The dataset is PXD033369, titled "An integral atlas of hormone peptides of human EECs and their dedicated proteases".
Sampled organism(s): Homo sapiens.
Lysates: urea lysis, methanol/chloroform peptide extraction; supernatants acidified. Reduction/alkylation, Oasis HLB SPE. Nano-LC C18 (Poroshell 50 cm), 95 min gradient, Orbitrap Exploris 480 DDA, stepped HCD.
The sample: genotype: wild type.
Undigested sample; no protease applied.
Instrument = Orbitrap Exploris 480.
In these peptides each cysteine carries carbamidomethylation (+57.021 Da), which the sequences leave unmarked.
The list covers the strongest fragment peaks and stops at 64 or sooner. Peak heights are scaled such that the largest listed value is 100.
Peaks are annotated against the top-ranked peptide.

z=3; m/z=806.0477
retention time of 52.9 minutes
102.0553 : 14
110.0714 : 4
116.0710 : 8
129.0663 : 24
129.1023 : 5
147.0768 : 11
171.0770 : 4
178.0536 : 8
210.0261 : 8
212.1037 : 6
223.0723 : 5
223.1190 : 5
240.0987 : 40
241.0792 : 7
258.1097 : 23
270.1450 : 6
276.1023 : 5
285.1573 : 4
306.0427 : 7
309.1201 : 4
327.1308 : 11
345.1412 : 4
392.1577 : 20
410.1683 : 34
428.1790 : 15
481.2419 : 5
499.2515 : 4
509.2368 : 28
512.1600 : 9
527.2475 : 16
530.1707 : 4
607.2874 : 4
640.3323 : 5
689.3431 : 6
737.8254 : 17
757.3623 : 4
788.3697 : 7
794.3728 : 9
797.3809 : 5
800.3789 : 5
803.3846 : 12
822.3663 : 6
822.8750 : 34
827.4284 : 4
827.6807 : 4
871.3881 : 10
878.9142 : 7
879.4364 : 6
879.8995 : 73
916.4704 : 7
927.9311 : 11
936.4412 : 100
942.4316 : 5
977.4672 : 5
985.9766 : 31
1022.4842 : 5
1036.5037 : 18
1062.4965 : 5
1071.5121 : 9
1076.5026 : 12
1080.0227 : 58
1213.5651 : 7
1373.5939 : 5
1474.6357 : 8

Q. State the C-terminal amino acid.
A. The residue is proline (P).

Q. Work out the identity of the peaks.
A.
116.0710 y1
276.1023 y2
689.3431 y6
803.3846 y7
916.4704 y8
1076.5026 y9
1213.5651 y10
607.2874 y10++
1373.5939 y11
1474.6357 y12
737.8254 y12++
794.3728 y13++
822.8750 y14++
879.8995 y15++
936.4412 y16++
985.9766 y17++
1036.5037 y18++
1080.0227 y19++
258.1097 b2
345.1412 b3
871.3881 y15-NH3++
927.9311 y16-NH3++
977.4672 y17-NH3++
1071.5121 y19-NH3++
240.0987 b2-H2O
327.1308 b3-H2O
428.1790 b4-H2O
527.2475 b5-H2O
640.3323 b6-H2O
102.0553 a1
800.3789 prec-NH3+++
285.1573 internal ING
110.0714 Imm-H

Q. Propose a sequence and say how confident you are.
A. EQSTVINGITCHCINGRLSCP
Probability correct: 99%

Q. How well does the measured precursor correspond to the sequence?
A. Referenced to the computed m/z of 806.0437, the error is +4.9 ppm.

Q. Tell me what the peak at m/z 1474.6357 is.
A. m/z 1474.6357 represents y12, namely the last 12 residues (TCHCINGRLSCP), charge 1+.

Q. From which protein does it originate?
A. Mucin-6 (MUC6, Q6W4X9), residues 734 to 754.